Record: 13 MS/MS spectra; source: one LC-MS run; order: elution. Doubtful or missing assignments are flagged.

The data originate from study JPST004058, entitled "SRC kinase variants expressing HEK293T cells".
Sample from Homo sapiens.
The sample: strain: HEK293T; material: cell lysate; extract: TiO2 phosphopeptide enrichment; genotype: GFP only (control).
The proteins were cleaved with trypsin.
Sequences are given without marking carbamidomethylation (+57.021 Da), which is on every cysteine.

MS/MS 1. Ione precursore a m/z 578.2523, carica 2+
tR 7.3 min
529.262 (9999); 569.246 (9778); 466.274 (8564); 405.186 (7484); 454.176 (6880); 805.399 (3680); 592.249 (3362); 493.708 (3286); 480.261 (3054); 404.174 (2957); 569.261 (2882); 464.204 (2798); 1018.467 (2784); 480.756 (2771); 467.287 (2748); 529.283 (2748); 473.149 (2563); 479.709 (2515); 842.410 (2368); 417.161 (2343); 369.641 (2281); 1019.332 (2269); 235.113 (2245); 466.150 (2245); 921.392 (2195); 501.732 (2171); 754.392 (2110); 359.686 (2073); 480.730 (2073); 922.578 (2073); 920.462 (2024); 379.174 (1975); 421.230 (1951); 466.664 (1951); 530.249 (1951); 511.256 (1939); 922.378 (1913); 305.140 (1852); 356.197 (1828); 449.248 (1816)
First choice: HPS(+79.97)GGSSPPPR
Certainty: 65%
Other possibilities: HPSGGSS(+79.97)PPPR (20%)
Organism: Homo sapiens
Observed mass: 1154.490 Da
Matched peaks for the first candidate: y4 (466.274) | y8 (754.392) | y9 (921.392) | y4-NH3 (449.248) | y10-H3PO4 (920.462) | b7-H3PO4 (592.249) | parent-H3PO4(2+) (529.262) | parent-H2O(2+) (569.246)

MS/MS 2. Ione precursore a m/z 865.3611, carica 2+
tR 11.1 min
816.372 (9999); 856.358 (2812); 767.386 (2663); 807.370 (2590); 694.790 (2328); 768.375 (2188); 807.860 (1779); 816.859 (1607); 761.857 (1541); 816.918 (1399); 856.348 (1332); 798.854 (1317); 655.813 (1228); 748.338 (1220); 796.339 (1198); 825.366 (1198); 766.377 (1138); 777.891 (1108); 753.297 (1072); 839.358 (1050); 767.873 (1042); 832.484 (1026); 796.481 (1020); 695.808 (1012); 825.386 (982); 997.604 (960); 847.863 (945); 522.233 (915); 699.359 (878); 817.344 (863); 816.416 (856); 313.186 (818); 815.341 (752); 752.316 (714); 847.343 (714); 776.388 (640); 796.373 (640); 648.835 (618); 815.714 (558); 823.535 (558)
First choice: HSDSIARS(+79.97)PCKS(+79.97)PK
Certainty: 40%
Other possibilities: HS(+79.97)DSIARSPCKS(+79.97)PK (35%); HSDS(+79.97)IARSPCKS(+79.97)PK (10%)
Organism: Homo sapiens
Observed mass: 1728.708 Da
Matched peaks for the first candidate: y6 (796.339) | y11(2+) (695.808) | b7 (767.386) | y3-H3PO4 (313.186) | b5-H2O (522.233) | b12-H3PO4(2+) (694.790) | parent-H3PO4(2+) (816.372) | parent-H2O(2+) (856.358)

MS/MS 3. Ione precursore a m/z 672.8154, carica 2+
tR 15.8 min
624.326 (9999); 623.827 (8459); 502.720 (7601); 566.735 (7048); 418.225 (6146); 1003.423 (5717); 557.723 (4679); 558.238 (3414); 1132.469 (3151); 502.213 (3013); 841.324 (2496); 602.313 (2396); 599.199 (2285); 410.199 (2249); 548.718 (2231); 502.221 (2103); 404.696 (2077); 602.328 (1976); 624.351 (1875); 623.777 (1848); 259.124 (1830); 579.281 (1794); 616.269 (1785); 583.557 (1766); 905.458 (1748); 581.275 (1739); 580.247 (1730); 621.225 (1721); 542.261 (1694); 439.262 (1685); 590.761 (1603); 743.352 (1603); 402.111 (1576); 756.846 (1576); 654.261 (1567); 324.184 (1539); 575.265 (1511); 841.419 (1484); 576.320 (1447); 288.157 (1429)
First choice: LVEPHS(+79.97)PSPSSK
Certainty: 99%
Precursor error: +3.0 ppm
Organism: Homo sapiens
Observed mass: 1343.616 Da
Matched peaks: y4 (418.225) | y6 (602.313) | y9 (1003.423) | y9(2+) (502.213) | y10 (1132.469) | y10(2+) (566.735) | y11(2+) (616.269) | b4 (439.262) | b5 (576.320) | y8-H3PO4(2+) (404.696) | y9-H3PO4 (905.458) | y10-H2O(2+) (557.723) | b11-H2O(2+) (590.761) | parent-H3PO4(2+) (623.827) | parent-H3PO4(2+) isotope (624.326)

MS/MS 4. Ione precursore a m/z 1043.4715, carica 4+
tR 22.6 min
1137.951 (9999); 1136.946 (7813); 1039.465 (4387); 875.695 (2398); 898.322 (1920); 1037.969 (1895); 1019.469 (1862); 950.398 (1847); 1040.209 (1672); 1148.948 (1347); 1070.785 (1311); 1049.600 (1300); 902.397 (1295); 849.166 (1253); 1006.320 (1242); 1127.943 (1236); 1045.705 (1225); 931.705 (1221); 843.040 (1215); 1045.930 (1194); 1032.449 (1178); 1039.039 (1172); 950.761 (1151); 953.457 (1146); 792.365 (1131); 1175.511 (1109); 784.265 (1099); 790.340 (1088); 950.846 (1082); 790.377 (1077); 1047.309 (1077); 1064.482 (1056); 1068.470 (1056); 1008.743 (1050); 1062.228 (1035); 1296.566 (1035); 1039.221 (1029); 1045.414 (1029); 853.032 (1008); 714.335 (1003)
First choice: none found
Observed mass: 4169.857 Da

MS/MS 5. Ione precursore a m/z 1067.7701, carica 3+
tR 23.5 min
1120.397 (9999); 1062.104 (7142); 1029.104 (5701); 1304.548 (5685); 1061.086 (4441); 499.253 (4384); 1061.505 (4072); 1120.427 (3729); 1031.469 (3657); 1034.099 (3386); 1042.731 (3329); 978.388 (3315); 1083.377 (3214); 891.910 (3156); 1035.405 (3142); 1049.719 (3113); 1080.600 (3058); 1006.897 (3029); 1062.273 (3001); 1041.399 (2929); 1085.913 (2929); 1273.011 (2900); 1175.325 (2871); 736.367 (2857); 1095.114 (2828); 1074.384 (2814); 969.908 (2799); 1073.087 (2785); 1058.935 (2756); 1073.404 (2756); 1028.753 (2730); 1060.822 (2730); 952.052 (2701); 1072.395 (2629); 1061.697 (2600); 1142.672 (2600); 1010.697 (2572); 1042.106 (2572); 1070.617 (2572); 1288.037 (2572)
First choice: SLAASS(+79.97)PPPCSQPSQCPEEKPQESS(+79.97)PMK
Certainty: 20%
Other possibilities: S(+79.97)LAASSPPPCSQPSQCPEEKPQESS(+79.97)PMK (15%); SLAAS(+79.97)SPPPCSQPSQCPEEKPQESS(+79.97)PMK (5%); SLAASS(+79.97)PPPCSQPSQCPEEKPQES(+79.97)SPMK (5%)
Observed mass: 3200.288 Da
Matched peaks for the first candidate: y16(2+) (969.908) | b6-H3PO4 (499.253) | parent-NH3(3+) (1062.104)

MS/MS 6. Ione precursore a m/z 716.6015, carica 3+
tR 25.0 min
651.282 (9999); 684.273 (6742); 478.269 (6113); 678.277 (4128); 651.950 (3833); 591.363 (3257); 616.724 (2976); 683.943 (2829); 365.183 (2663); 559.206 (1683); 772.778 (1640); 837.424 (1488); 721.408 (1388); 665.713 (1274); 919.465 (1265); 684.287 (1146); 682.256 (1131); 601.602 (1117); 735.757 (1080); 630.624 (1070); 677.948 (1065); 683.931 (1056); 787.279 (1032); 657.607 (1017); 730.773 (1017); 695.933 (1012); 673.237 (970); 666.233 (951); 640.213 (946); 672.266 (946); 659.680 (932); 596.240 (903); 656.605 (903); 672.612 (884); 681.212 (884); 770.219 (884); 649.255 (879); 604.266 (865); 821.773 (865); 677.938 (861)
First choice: NDREYDS(+79.97)GDT(+79.97)DEIIAM(+15.99)K
Certainty: 85%
Precursor error: +1.1 ppm
Organism: Homo sapiens
Observed mass: 2146.783 Da
Matched peaks: y3 (365.183) | y4 (478.269) | y5 (591.363) | y12(2+) (735.757) | b5 (678.277) | b11-H3PO4(2+) (665.713) | b12-H2O(2+) (770.219) | parent-H3PO4(3+) (683.943) | parent-H3PO4(3+) isotope (684.273)

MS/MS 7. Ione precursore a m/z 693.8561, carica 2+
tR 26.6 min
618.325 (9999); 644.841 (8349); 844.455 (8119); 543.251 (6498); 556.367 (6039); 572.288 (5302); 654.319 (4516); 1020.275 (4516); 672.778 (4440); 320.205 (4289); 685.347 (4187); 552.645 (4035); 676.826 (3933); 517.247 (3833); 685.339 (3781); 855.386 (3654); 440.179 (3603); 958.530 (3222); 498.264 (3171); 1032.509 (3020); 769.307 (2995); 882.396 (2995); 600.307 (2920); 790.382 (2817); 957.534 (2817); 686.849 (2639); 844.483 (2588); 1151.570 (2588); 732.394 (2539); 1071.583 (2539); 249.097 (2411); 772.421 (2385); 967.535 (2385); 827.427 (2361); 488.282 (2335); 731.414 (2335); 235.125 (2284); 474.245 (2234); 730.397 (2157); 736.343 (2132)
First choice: SNNNLNLENNIK
Certainty: 90%
Precursor error: +5.6 ppm
Organism: Homo sapiens
Observed mass: 1385.698 Da
Matched peaks: y4 (488.282) | y6 (730.397) | y7 (844.455) | y8 (957.534) | y9 (1071.583) | b5 (543.251) | y5-NH3 (600.307) | y7-NH3 (827.427) | b8-NH3 (882.396) | parent-NH3(2+) (685.339) | y8 isotope (958.530)

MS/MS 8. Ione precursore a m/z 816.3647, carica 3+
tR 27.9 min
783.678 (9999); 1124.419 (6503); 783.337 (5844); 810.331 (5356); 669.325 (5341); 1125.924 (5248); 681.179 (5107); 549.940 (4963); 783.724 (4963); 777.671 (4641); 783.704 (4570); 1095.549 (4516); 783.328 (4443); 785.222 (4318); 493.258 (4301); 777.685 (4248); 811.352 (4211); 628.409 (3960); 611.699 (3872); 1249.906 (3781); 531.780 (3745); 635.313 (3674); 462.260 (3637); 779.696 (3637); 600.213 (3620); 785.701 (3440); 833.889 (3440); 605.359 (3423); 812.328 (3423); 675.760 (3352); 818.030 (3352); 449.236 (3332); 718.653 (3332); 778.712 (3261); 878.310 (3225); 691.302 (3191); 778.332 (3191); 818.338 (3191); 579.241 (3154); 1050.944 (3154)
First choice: S(+79.97)DILKDPPSEANSIQS(+79.97)ANATTK
Certainty: 20%
Other possibilities: SDILKDPPSEANS(+79.97)IQS(+79.97)ANATTK (15%); SDILKDPPS(+79.97)EANSIQS(+79.97)ANATTK (10%)
Observed mass: 2446.072 Da
Matched peaks for the first candidate: parent-H3PO4(3+) (783.704)

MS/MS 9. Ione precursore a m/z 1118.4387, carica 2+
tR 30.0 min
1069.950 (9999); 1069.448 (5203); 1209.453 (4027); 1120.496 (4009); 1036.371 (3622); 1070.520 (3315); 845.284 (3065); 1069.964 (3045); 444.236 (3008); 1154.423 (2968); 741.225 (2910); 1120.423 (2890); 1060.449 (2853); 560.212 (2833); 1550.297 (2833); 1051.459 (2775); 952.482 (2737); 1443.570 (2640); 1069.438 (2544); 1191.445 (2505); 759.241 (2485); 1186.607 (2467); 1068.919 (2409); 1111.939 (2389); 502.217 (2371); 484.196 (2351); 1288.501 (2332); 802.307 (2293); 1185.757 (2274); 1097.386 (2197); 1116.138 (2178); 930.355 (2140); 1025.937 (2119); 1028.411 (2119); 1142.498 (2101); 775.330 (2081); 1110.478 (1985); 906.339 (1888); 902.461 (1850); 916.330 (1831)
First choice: EGQWDCSACLVQNEGS(+79.97)STK
Certainty: 25%
Other possibilities: EGQWDCSACLVQNEGSS(+79.97)TK (25%); EGQWDCSACLVQNEGSST(+79.97)K (10%)
Observed mass: 2234.863 Da
Matched peaks for the first candidate: y7 (802.307) | y8 (930.355) | y10 (1142.498) | y13-NH3 (1443.570) | b6-NH3 (759.241) | b7-H2O (845.284) | b8-H2O (916.330) | b11-H2O (1288.501) | parent-H3PO4(2+) (1069.448) | parent-H3PO4(2+) isotope (1069.950)

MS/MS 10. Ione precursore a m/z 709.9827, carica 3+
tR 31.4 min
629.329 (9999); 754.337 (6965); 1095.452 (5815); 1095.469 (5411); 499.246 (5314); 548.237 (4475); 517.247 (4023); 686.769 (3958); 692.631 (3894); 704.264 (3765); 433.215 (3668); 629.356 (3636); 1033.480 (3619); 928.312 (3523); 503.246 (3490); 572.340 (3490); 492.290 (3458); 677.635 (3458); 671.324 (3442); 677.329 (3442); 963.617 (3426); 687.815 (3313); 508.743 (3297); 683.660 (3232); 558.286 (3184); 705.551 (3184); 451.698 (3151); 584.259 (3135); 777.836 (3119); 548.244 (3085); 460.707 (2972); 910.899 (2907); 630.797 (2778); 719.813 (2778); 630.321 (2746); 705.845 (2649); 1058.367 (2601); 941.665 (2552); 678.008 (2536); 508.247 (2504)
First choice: AHVEHMQSLPEDPLETS(+79.97)K
Certainty: 55%
Other possibilities: AHVEHMQSLPEDPLET(+79.97)SK (35%)
Organism: Homo sapiens
Observed mass: 2126.926 Da
Matched peaks for the first candidate: y6 (754.337) | y9 (1095.452) | y9(2+) (548.237) | y13(2+) (777.836) | y15(2+) (910.899) | b8(2+) (460.707) | b9 (1033.480) | b9(2+) (517.247) | b12(2+) (687.815) | y9-H3PO4(2+) (499.246) | b8-H2O(2+) (451.698) | b9-H2O(2+) (508.247) | b9-NH3(2+) (508.743) | parent-H3PO4(3+) (677.329)

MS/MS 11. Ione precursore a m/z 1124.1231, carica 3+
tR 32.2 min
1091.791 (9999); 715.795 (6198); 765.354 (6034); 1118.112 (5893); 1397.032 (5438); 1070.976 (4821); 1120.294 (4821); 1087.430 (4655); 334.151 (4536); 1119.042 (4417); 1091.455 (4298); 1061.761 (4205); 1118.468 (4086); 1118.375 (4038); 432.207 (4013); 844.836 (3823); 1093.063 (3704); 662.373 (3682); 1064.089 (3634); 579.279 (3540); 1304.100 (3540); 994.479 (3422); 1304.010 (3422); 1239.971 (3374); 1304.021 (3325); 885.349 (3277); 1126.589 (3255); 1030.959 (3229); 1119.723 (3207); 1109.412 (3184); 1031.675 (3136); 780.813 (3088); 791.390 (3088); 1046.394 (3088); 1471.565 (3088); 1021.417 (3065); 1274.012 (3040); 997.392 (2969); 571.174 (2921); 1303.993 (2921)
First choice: STGVSFWTQDSDENEQEQQS(+79.97)DTEEGSNKK
Certainty: 20%
Other possibilities: STGVSFWTQDSDENEQEQQSDT(+79.97)EEGSNKK (20%); STGVSFWT(+79.97)QDSDENEQEQQSDTEEGSNKK (10%)
Observed mass: 3369.347 Da
Matched peaks for the first candidate: y7 (791.390) | y12(2+) (715.795) | b5 (432.207) | b6 (579.279) | b7 (765.354) | b9 (994.479) | y17-H2O(2+) (1021.417) | parent-H3PO4(3+) (1091.455) | parent-H2O(3+) (1118.112) | parent-NH3(3+) (1118.468) | parent-H3PO4(3+) isotope (1091.791)

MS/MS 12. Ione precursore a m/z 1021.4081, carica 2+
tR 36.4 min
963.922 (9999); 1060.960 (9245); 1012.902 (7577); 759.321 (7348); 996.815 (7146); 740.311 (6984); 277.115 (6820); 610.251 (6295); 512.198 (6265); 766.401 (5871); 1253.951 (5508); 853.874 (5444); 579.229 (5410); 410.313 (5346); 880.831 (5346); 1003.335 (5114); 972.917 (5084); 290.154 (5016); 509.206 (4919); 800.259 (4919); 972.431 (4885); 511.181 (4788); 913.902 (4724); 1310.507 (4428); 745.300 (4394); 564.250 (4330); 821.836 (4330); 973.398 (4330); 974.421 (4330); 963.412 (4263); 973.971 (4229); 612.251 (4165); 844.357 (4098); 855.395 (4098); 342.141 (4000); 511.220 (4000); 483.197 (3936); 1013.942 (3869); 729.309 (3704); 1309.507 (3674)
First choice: ESM(+15.99)FVFSSDDEEVT(+79.97)PAR
Certainty: 50%
Other possibilities: ESM(+15.99)FVFS(+79.97)SDDEEVTPAR (5%)
Observed mass: 2040.802 Da
Matched peaks for the first candidate: b4 (511.181) | b5 (610.251) | b7 (844.357) | parent-H3PO4(2+) (972.431) | parent-NH3(2+) (1012.902)

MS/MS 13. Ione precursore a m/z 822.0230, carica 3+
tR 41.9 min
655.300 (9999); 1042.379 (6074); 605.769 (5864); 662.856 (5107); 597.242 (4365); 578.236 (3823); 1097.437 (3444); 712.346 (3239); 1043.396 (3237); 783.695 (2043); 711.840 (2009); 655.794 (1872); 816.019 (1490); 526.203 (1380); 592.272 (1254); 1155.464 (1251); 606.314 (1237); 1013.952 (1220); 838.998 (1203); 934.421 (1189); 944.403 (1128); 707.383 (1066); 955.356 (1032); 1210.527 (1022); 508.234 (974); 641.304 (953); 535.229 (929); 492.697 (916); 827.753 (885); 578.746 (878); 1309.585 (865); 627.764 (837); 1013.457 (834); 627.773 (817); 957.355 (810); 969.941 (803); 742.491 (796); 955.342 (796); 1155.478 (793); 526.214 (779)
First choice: (-17.03)-QSGSFRYLQGM(+15.99)LEAGEGGAPSS(+79.97)R
Certainty: 30%
Other possibilities: (-17.03)-QSGSFRYLQGM(+15.99)LEAGEGGAPS(+79.97)SR (30%)
Observed mass: 2463.047 Da
Matched peaks for the first candidate: y4 (526.203) | y5 (597.242) | y11 (1097.437) | y12 (1210.527) | y12(2+) (605.769) | b11(2+) (627.773) | b18(2+) (934.421) | b19(2+) (969.941) | parent-H2O(3+) (816.019)